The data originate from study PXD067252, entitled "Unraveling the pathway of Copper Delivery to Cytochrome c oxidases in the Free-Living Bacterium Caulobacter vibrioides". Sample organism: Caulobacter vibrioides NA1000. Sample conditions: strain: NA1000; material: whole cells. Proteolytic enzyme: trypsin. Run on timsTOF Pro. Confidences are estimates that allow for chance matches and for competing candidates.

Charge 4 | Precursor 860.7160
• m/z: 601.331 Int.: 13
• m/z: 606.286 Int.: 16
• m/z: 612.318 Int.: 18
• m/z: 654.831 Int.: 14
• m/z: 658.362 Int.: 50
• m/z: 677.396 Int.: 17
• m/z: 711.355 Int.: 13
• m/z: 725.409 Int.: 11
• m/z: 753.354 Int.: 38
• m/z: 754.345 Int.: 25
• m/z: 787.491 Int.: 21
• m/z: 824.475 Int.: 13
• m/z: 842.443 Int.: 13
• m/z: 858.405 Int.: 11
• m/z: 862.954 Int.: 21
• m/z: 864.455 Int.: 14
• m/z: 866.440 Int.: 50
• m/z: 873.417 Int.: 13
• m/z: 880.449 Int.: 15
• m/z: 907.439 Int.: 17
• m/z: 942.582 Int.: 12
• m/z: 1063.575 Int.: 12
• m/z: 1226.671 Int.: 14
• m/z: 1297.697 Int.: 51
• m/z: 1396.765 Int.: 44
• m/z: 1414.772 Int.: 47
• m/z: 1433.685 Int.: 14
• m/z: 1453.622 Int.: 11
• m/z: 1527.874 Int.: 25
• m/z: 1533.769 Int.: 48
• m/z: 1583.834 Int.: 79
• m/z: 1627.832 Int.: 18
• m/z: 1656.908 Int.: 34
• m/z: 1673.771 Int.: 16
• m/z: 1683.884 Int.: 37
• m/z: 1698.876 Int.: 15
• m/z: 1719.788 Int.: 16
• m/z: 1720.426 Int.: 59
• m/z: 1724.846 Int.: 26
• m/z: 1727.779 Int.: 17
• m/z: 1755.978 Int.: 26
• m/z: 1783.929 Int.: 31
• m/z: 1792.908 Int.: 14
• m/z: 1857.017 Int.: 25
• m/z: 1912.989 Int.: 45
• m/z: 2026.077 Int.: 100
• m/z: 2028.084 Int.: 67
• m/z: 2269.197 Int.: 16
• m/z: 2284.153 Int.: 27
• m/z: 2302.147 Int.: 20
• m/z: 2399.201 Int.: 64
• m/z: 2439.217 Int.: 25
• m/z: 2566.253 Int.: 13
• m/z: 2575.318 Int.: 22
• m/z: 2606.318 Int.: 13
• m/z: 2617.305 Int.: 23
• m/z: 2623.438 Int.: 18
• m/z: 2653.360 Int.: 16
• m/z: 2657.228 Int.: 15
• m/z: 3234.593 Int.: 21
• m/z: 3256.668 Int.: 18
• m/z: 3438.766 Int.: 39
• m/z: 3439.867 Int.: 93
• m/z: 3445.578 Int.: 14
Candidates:
1. LLVRPHAPDATGSVLEVTPASAGWTHVGFQVVK 0.90
Formula: C157H247N43O44
Calculated mass: 3438.8412 Da
Mass error: -1.8 ppm
Share of listed intensity explained: 44%
Bond coverage: 9 of 32
From protein: Myo-inositol catabolism protein IolB (iolB, A0A0H3C7W4)
Organism: Caulobacter vibrioides
Observed mass: 3438.835 Da
Stretches of unproven order: L1-A7, P8-T11, G12-S13, P19-V27, G28-K33
Ion assignments:
• m/z: 601.331 Int.: 13 = n/a
• m/z: 606.286 Int.: 16 = n/a
• m/z: 612.318 Int.: 18 = n/a
• m/z: 654.831 Int.: 14 = n/a
• m/z: 658.362 Int.: 50 = b13^2+
• m/z: 677.396 Int.: 17 = y6
• m/z: 711.355 Int.: 13 = n/a
• m/z: 725.409 Int.: 11 = n/a
• m/z: 753.354 Int.: 38 = n/a
• m/z: 754.345 Int.: 25 = n/a
• m/z: 787.491 Int.: 21 = b7
• m/z: 824.475 Int.: 13 = n/a
• m/z: 842.443 Int.: 13 = n/a
• m/z: 858.405 Int.: 11 = n/a
• m/z: 862.954 Int.: 21 = n/a
• m/z: 864.455 Int.: 14 = n/a
• m/z: 866.440 Int.: 50 = n/a
• m/z: 873.417 Int.: 13 = n/a
• m/z: 880.449 Int.: 15 = n/a
• m/z: 907.439 Int.: 17 = n/a
• m/z: 942.582 Int.: 12 = n/a
• m/z: 1063.575 Int.: 12 = n/a
• m/z: 1226.671 Int.: 14 = n/a
• m/z: 1297.697 Int.: 51 = b13-18
• m/z: 1396.765 Int.: 44 = b14-18
• m/z: 1414.772 Int.: 47 = b14
• m/z: 1433.685 Int.: 14 = n/a
• m/z: 1453.622 Int.: 11 = n/a
• m/z: 1527.874 Int.: 25 = b15
• m/z: 1533.769 Int.: 48 = n/a
• m/z: 1583.834 Int.: 79 = y15
• m/z: 1627.832 Int.: 18 = n/a
• m/z: 1656.908 Int.: 34 = b16
• m/z: 1673.771 Int.: 16 = n/a
• m/z: 1683.884 Int.: 37 = n/a
• m/z: 1698.876 Int.: 15 = n/a
• m/z: 1719.788 Int.: 16 = n/a
• m/z: 1720.426 Int.: 59 = p^2+
• m/z: 1724.846 Int.: 26 = n/a
• m/z: 1727.779 Int.: 17 = n/a
• m/z: 1755.978 Int.: 26 = b17
• m/z: 1783.929 Int.: 31 = y17
• m/z: 1792.908 Int.: 14 = n/a
• m/z: 1857.017 Int.: 25 = b18
• m/z: 1912.989 Int.: 45 = y18
• m/z: 2026.077 Int.: 100 = y19
• m/z: 2028.084 Int.: 67 = n/a
• m/z: 2269.197 Int.: 16 = y22
• m/z: 2284.153 Int.: 27 = n/a
• m/z: 2302.147 Int.: 20 = n/a
• m/z: 2399.201 Int.: 64 = n/a
• m/z: 2439.217 Int.: 25 = n/a
• m/z: 2566.253 Int.: 13 = n/a
• m/z: 2575.318 Int.: 22 = n/a
• m/z: 2606.318 Int.: 13 = n/a
• m/z: 2617.305 Int.: 23 = n/a
• m/z: 2623.438 Int.: 18 = n/a
• m/z: 2653.360 Int.: 16 = y26
• m/z: 2657.228 Int.: 15 = n/a
• m/z: 3234.593 Int.: 21 = n/a
• m/z: 3256.668 Int.: 18 = n/a
• m/z: 3438.766 Int.: 39 = n/a
• m/z: 3439.867 Int.: 93 = p
• m/z: 3445.578 Int.: 14 = n/a
Probable second peptide in the scan: LAPELLDHPLKPTALVC[Carbamidomethyl]ANDDMAAGVLSAAHAR, charge 4, m/z 860.20; its peaks: y6 612.318, y7 725.409, y8 824.475, b21 2284.153